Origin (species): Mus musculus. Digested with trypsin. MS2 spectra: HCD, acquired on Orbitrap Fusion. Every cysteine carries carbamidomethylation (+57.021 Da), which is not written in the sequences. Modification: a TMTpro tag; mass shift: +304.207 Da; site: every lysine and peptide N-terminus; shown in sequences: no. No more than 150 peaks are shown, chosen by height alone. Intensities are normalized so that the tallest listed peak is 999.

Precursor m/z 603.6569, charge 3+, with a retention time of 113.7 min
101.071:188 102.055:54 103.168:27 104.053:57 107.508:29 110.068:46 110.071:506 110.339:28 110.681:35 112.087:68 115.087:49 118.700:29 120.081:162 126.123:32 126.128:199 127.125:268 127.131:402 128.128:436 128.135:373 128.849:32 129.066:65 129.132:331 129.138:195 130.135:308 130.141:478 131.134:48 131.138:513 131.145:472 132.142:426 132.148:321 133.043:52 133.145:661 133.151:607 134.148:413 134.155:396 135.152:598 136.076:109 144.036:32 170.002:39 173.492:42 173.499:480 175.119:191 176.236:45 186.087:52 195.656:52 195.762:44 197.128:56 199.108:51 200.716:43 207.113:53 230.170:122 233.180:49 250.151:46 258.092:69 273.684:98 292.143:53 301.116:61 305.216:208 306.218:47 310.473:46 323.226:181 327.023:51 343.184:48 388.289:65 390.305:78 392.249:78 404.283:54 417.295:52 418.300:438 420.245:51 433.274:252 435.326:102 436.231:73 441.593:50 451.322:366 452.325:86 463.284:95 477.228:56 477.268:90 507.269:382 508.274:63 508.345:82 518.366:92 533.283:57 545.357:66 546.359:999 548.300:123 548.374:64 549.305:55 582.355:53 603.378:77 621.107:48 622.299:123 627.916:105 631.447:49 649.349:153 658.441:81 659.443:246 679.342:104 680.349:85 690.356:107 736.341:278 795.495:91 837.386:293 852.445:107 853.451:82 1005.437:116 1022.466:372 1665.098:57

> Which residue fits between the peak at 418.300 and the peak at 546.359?
Gap: 128.059 | Match: glutamine (Q) | Residue mass: 128.059

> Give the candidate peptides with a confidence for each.
LQIQGQTNDANFR [0.99]

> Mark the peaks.
175.12 y1+ | 436.23 y3+ | 507.27 y4+ | 622.30 y5+ | 736.34 y6+ | 837.39 y7+ | 1022.47 y9+ | 418.30 b1+ | 546.36 b2+ | 659.44 b3+ | 1005.44 y9-NH3+ | 390.31 a1+ | 518.37 a2+ | 631.45 a3+ | 301.12 internal NDA | 101.07 immonium Q | 112.09 immonium R-NH3 | 120.08 immonium F | 305.22 intact tag | 126.12 reporter | 126.13 reporter | 127.13 reporter | 127.13 reporter | 128.13 reporter | 128.14 reporter | 129.13 reporter | 129.14 reporter | 130.14 reporter | 130.14 reporter | 131.13 reporter | 131.14 reporter | 131.15 reporter | 132.14 reporter | 132.15 reporter | 133.15 reporter | 133.15 reporter | 134.15 reporter | 134.16 reporter | 135.15 reporter | 306.22 intact tag M+1 | 508.27 y4+ M+1

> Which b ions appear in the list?
b1, b2 and b3.

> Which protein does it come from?
Kidney mitochondrial carrier protein 1 (Slc25a30, Q9CR58), residues 33 to 45.